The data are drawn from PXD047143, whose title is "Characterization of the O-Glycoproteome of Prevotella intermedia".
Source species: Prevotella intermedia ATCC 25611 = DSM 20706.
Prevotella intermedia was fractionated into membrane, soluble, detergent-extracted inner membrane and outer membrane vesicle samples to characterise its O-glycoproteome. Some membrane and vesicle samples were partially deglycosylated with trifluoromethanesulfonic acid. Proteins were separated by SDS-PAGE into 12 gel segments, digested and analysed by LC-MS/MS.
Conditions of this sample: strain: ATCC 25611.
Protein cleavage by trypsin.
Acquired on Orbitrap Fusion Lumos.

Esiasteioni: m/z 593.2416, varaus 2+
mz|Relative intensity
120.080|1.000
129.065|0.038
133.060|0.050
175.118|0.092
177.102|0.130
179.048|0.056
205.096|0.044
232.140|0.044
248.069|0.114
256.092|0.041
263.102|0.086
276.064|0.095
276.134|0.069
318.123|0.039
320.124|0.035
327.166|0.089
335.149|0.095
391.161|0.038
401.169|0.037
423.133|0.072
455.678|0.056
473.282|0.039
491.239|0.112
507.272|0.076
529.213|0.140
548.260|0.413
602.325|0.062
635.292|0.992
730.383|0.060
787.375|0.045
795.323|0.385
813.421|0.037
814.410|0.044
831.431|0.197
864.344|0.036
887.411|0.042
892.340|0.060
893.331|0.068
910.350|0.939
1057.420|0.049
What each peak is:
  175.118 y1
  335.149 y2
  491.239 y4
  548.260 y5
  635.292 y6
  795.323 y7
  910.350 y8
  455.678 y8++
  1057.420 y9
  529.213 y9++
  129.065 b2
  276.134 b3
  391.161 b4
  318.123 y2-NH3
  892.340 y8-H2O
  893.331 y8-NH3
  177.102 internal GF-CO
  205.096 internal GF
  248.069 internal C[+57.0215]S
  263.102 internal FN[+0.9840]
  276.064 internal N[+0.9840]C[+57.0215]
  320.124 internal GFN[+0.9840]
  423.133 internal FN[+0.9840]C[+57.0215]
  120.080 immonium F
Call: AGFN[+0.9840]C[+57.0215]SGGVC[+57.0215]R [0.99]
Modified residues: deamidation on N4, carbamidomethylation on C5 and carbamidomethylation on C10 | Precursor mass error: -1.4 ppm | Share of listed intensity explained: 84% | Bonds covered: 8 of 10 | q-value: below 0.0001 | Order taken from the database: A1-G2, G8-V9